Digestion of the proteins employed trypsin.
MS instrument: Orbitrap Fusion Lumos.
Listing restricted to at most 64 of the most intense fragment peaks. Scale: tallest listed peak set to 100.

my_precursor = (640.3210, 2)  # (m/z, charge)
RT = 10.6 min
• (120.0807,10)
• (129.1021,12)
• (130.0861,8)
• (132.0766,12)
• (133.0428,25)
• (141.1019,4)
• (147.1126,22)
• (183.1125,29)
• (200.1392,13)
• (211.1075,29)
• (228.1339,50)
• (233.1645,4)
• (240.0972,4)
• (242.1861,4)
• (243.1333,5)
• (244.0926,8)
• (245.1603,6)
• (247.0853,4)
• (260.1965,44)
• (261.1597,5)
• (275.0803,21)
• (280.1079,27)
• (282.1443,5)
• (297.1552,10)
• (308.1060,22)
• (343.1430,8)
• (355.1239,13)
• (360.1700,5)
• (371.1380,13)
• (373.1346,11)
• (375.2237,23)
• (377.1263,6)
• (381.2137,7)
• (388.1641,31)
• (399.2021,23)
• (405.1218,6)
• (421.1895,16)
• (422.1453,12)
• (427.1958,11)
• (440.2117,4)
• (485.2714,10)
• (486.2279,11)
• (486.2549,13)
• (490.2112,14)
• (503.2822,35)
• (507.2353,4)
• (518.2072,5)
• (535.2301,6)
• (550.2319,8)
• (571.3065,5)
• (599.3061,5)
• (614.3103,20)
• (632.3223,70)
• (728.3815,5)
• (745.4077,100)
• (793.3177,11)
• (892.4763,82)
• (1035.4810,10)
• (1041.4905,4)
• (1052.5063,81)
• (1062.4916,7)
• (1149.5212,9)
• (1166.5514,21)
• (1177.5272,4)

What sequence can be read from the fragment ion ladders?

The 2+ precursor at m/z 640.3210 corresponds to a neutral mass of 1278.627 Da.

y ions: C-terminus first, starting mass water plus a proton (19.018):
y1 147.1126: +128.0948 = K
y2 260.1965: +113.0839 = L/I
y3 375.2237: +115.0272 = D
y4 503.2822: +128.0585 = Q
y5 632.3223: +129.0401 = E
y6 745.4077: +113.0854 = L/I
y7 892.4763: +147.0686 = F
y8 1052.5063: +160.0300 = C(+57.02)
y9 1166.5514: +114.0451 = N
From the last y ion to the intact peptide (MH+): 113.08 = L/I

The b series goes from the N-terminus, and its starting value is a proton (1.007):
b2 228.1339: +227.1266 = maybe A + R, or L/I + N, or Q + V; order not shown
b3 388.1641: +160.0302 = C(+57.02)
b4 535.2301: +147.0660 = F

Match = LNC[Carbamidomethyl]FLEQDLK, mass (calc.) = 1278.628 Da. These steps cannot tell L from I.

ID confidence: 99%
Peak annotations:
120.0807,imm F
129.1021,y1-H2O+
130.0861,y1-NH3+
133.0428,imm C(cam)
147.1126,y1+
200.1392,a2+
211.1075,b2-NH3+
228.1339,b2+
233.1645,internal FL-CO
242.1861,y2-H2O+
243.1333,internal LE
244.0926,internal QD
247.0853,internal NC[Carbamidomethyl]-CO
260.1965,y2+
261.1597,internal FL
275.0803,internal NC[Carbamidomethyl]
308.1060,internal C[Carbamidomethyl]F
355.1239,internal EQD-H2O
360.1700,a3+
371.1380,b3-NH3+
373.1346,internal EQD
375.2237,y3+
388.1641,b3+
421.1895,internal C[Carbamidomethyl]FL
422.1453,internal NC[Carbamidomethyl]F
485.2714,y4-H2O+
486.2549,y4-NH3+
503.2822,y4+
507.2353,a4+
518.2072,b4-NH3+
535.2301,b4+
550.2319,internal C[Carbamidomethyl]FLE
614.3103,y5-H2O+
632.3223,y5+
728.3815,y6-NH3+
745.4077,y6+
892.4763,y7+
1035.4810,y8-NH3+
1052.5063,y8+
1149.5212,y9-NH3+
1166.5514,y9+